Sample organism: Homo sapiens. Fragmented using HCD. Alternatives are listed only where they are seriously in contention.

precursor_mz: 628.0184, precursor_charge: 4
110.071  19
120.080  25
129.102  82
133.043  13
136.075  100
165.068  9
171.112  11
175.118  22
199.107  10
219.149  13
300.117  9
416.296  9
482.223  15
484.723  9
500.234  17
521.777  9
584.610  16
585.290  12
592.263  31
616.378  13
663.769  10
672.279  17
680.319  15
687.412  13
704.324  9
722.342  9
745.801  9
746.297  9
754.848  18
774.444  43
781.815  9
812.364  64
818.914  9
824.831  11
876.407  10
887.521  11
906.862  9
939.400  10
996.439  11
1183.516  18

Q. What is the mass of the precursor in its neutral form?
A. Computed: 2508.044 Da. Method: (m/z − 1.00728) × 4.

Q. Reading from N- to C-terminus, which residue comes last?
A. Arginine, written R.

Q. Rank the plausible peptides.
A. PDSVTPTYSAM[Oxidation]C[Carbamidomethyl]PFGC[Carbamidomethyl]HC[Carbamidomethyl]HLR, probability 99%

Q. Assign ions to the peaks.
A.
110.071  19 imm(H)
120.080  25 imm(F)
129.102  82 none
133.043  13 imm(C(cam))
136.075  100 imm(Y)
165.068  9 none
171.112  11 internal TP-CO
175.118  22 y1+
199.107  10 internal TP
219.149  13 none
300.117  9 b3+
416.296  9 none
482.223  15 b5-H2O+
484.723  9 none
500.234  17 b5+
521.777  9 none
584.610  16 none
585.290  12 y4+
592.263  31 y9++
616.378  13 none
663.769  10 y10-NH3++
672.279  17 y10++
680.319  15 b7-H2O+
687.412  13 none
704.324  9 none
722.342  9 y5+
745.801  9 y11++
746.297  9 y11++ iso1
754.848  18 none
774.444  43 none
781.815  9 none
812.364  64 none
818.914  9 none
824.831  11 y13++
876.407  10 none
887.521  11 none
906.862  9 none
939.400  10 y7+
996.439  11 none
1183.516  18 y9+

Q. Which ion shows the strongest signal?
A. m/z 136.075 is labelled imm(Y), which refers to the immonium ion of tyrosine.